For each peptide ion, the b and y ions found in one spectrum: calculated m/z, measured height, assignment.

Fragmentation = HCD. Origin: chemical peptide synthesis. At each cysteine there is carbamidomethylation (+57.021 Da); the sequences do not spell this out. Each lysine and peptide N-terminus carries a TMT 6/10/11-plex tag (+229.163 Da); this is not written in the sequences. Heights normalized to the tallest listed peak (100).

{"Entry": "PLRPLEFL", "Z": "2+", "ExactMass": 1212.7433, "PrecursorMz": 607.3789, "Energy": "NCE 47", "mz": [935.588,887.535,774.451,618.350,596.408,468.297,440.307,408.213,403.776,347.234,327.223,279.170,132.102], "abundance": [5,3,10,18,5,28,100,3,8,10,15,38,31], "ion": ["b6","y7","y6","y5","b3","b6++","b2","y3","b5++","b4++","b1","y2","y1"]}

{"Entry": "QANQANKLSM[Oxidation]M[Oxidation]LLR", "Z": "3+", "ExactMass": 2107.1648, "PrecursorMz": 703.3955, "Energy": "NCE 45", "mz": [1213.705,856.447,780.932,742.405,707.414,671.367,663.898,607.356,548.323,543.309,429.266,401.287,358.229,288.203,175.119], "abundance": [2,27,2,24,23,37,19,42,2,44,38,22,82,12,100], "ion": ["b7","b6","b10++","b5","b9++","b4","b8++","b7++","y4","b3","b2","y3","b1","y2","y1"]}

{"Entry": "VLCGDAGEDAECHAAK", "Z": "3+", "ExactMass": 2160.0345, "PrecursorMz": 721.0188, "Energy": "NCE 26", "mz": [1506.640,1346.610,1217.567,1146.530,1130.546,1031.503,916.909,902.460,893.390,860.367,857.872,845.439,822.353,815.440,780.352,774.402,694.327,658.809,655.409,630.298,602.353,565.777,518.350,508.263,472.745,447.313,442.323,408.223,376.276,329.239,328.208], "abundance": [25,36,14,48,4,20,27,11,29,17,89,21,68,25,8,57,68,9,44,3,6,28,100,91,16,93,13,64,33,19,49], "ion": ["b12","b11","b10","b9","y8","b8","y15++","b7","b15++","y14++","b14++","b6","b13++","y5","y13++","b5","y11++","y10++","y4","y9++","b3","y8++","y3","y7++","y6++","y2","b2","y5++","y1","b1","y4++"]}

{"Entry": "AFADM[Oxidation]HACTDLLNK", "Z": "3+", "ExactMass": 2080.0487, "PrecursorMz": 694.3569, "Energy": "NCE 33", "mz": [1163.629,1092.592,989.471,932.561,918.434,853.397,831.514,796.376,781.879,781.375,739.834,724.365,716.487,683.292,650.848,634.340,625.778,603.403,582.318,575.255,519.313,495.239,490.319,459.721,448.276,376.276,301.207], "abundance": [17,34,3,31,6,2,30,6,1,39,19,15,45,62,11,100,5,71,1,22,5,49,91,66,6,32,9], "ion": ["y8","y7","b7","y6","b6","b13++","y5","b12++","y11++","b5","b11++","y10++","y4","b10++","y9++","b4","b9++","y3","y8++","b8++","b3","b7++","y2","b6++","b2","y1","b1"]}

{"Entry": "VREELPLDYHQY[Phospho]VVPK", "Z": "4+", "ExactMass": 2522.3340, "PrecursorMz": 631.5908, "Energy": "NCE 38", "mz": [1344.736,1181.673,976.479,926.945,914.495,856.509,805.430,743.425,741.401,684.345,672.872,671.842,671.465,651.322,618.299,591.340,590.310,572.397,537.289,533.827,521.780,494.603,477.285,473.328,428.758,376.276,372.216,307.695,237.168], "abundance": [3,6,1,2,6,2,3,1,12,2,24,6,6,7,48,82,4,16,30,4,3,7,4,100,4,14,10,1,6], "ion": ["b9","b8","b13++","b12++","y5","b5","b11++","b4","b10++","b14+++","b9++","y8++","y4","b13+++","b12+++","b8++","y7++","y3","b11+++","b7++","y6++","b10+++","b6++","y2","b5++","y1","b4++","b3++","y2++"]}

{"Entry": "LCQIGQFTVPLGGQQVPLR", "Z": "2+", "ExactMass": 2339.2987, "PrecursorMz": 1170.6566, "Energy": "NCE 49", "mz": [1264.737,1177.624,1163.690,1076.576,1064.621,929.508,855.489,854.484,801.449,797.463,744.428,740.441,631.344,612.383,503.285,484.324,385.256,343.254,288.203,175.119], "abundance": [1,3,3,6,11,26,1,6,23,3,24,2,78,2,93,8,31,100,3,56], "ion": ["y12","b8","y11","b7","y10","b6","y16++","y8","b5","y7","b4","y6","b3","y5","b2","y4","y3","b1","y2","y1"]}

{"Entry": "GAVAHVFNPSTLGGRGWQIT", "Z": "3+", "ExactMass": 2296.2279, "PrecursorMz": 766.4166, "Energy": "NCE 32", "mz": [1533.781,1386.712,1272.670,1175.617,1089.592,1088.585,1033.050,1025.573,987.537,969.021,911.530,874.453,817.432,764.462,760.410,665.393,636.838,605.333,588.312,561.817,528.334,513.290,457.297,456.269,382.734,358.229,333.200,233.150,120.081], "abundance": [4,5,20,3,4,7,3,5,5,2,4,10,2,7,4,17,6,3,1,5,39,39,5,15,44,1,100,2,2], "ion": ["y14","y13","y12","y11","b19++","y10","b18++","b8","y9","b17++","b7","y8","y7","b6","y6","b5","y12++","b10++","y11++","b9++","b4","b8++","b3","b7++","b6++","b2","b5++","y2","imm. F"]}

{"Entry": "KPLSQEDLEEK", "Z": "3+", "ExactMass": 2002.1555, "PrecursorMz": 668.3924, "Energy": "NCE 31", "mz": [1498.852,1416.742,1369.809,1256.725,1206.605,1141.698,1119.573,1012.656,991.515,884.597,862.472,814.451,797.565,749.930,747.445,708.875,685.408,634.361,628.866,603.806,587.428,571.353,506.831,505.318,442.802,399.286,376.276,342.744,294.218], "abundance": [2,17,1,4,10,1,6,1,14,1,22,15,3,31,35,11,27,31,100,1,24,30,19,28,13,13,18,2,21], "ion": ["b9","y10","b8","b7","y8","b6","y7","b5","y6","b4","y5","b10++","b3","b9++","y4","y10++","b8++","y3","b7++","y8++","b1","b6++","b5++","y2","b4++","b3++","y1","b2++","b1++"]}

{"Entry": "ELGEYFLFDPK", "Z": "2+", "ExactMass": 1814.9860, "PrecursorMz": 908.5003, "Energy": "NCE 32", "mz": [1343.672,1228.645,1158.640,1081.577,995.576,968.493,848.508,821.424,735.424,658.361,588.355,529.318,473.328,472.297,376.276,359.213], "abundance": [28,3,1,6,2,8,2,8,2,9,3,3,100,5,3,9], "ion": ["b9","b8","y7","b7","y6","b6","y5","b5","y4","b4","y3","b3","y2","b2","y1","b1"]}

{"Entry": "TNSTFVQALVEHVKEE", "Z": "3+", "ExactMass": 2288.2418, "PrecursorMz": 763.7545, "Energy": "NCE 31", "mz": [1419.768,1290.725,1191.657,1098.599,1078.573,1007.536,999.531,879.477,870.488,828.962,828.451,780.409,778.917,733.429,641.864,634.361,633.341,606.345,549.803,500.269,435.748], "abundance": [8,8,17,42,42,25,67,42,67,25,33,67,50,75,17,100,25,25,25,25,58], "ion": ["b11","b10","b9","y7","b8","b7","y6","b6","y5","y12++","b13++","b5","b12++","y4","y9++","y3","b4","y8++","y7++","y6++","y5++"]}

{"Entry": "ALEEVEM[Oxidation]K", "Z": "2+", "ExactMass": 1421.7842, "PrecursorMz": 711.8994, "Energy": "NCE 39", "mz": [1122.591,1047.523,1009.507,900.488,880.465,771.445,751.422,672.377,652.354,543.334,523.311,414.291,376.276,301.207], "abundance": [3,3,2,48,3,46,4,91,8,61,7,54,45,100], "ion": ["y7","b7","y6","b6","y5","b5","y4","b4","y3","b3","y2","b2","y1","b1"]}

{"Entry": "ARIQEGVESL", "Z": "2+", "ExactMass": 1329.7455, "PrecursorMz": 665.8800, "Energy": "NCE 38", "mz": [1199.658,1112.626,1030.553,983.584,884.515,827.494,698.451,600.333,570.393,556.817,492.295,457.308,442.761,414.250,348.177,301.207,219.134,132.102], "abundance": [2,11,2,11,12,5,4,36,4,100,31,7,35,21,3,2,43,27], "ion": ["b9","b8","y9","b7","b6","b5","b4","b9++","b3","b8++","b7++","b2","b6++","b5++","y3","b1","y2","y1"]}

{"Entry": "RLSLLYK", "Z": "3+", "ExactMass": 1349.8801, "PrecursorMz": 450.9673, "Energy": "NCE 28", "mz": [852.539,812.556,765.507,699.471,652.423,539.339,488.313,406.781,386.271,376.276,350.239,326.715,293.697,270.173,250.181,193.639], "abundance": [2,5,3,6,20,100,23,59,4,65,26,8,20,24,6,9], "ion": ["y5","b5","y4","b4","y3","y2","b6++","b5++","b1","y1","b4++","y3++","b3++","y2++","b2++","b1++"]}

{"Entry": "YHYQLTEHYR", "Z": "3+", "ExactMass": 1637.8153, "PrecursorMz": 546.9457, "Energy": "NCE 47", "mz": [946.474,821.414,818.416,705.331,693.356,604.284,530.292,475.241,411.211,393.234,347.182,338.182,265.650,238.124,175.119], "abundance": [2,2,7,13,9,7,83,20,5,100,3,17,15,4,32], "ion": ["y7","b4","y6","y5","b3","y4","b2","y3","b4++","b1","b3++","y2","b2++","y3++","y1"]}